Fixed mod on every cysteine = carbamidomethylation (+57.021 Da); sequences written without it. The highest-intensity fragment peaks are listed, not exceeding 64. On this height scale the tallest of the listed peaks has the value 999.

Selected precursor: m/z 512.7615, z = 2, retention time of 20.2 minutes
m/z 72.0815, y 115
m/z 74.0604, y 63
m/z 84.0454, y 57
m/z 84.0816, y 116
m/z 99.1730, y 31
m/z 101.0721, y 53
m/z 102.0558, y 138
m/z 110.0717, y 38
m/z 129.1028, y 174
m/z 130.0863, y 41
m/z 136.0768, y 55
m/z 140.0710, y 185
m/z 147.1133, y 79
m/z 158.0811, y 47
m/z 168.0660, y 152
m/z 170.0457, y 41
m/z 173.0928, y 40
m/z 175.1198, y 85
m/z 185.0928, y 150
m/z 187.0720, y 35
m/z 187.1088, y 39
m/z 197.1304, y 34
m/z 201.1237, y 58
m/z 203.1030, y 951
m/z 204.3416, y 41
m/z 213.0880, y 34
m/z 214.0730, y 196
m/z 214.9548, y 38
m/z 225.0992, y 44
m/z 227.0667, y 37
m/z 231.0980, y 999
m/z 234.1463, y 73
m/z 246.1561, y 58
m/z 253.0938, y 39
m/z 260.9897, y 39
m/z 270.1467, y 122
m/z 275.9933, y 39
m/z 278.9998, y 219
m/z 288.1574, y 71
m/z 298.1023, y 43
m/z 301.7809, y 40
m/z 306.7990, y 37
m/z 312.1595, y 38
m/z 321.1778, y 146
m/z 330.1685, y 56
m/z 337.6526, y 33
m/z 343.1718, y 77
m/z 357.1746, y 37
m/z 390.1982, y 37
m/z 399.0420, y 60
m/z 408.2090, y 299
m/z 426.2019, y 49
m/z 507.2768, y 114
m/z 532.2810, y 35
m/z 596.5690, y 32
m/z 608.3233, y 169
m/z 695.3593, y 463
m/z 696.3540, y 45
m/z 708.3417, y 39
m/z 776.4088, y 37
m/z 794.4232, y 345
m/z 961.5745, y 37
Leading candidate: TEVSTVSSSK (prob. 99%)
Chemical formula: C41H73N11O19 | Monoisotopic mass: 1023.5084 Da | Error: +0.0 ppm | Intensity explained: 68% | Cleavages seen: 8 of 9 | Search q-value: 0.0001
Fragment ions:
231.0980  b2
203.1030  a2
695.3593  y7
794.4232  y8
408.2090  y4
129.1028  y1-H2O
608.3233  y6
321.1778  y3
102.0558  E immonium
270.1467  VST-H2O internal
84.0816  K-NH3 immonium
72.0815  V immonium
507.2768  y5
147.1133  y1
234.1463  y2
288.1574  VST internal
74.0604  a1
201.1237  TV internal
84.0454  E-H2O immonium
330.1685  b3
130.0863  y1-NH3
187.1088  VS internal
312.1595  b3-H2O
776.4088  y8-H2O
390.1982  y4-H2O
213.0880  b2-H2O

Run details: Species in the dataset: Bos taurus and Mus musculus. Sample details: material: retina serial section; section number: 3. Proteolysis: trypsin. Peptides were fragmented with HCD and the spectra were recorded on Q Exactive HF.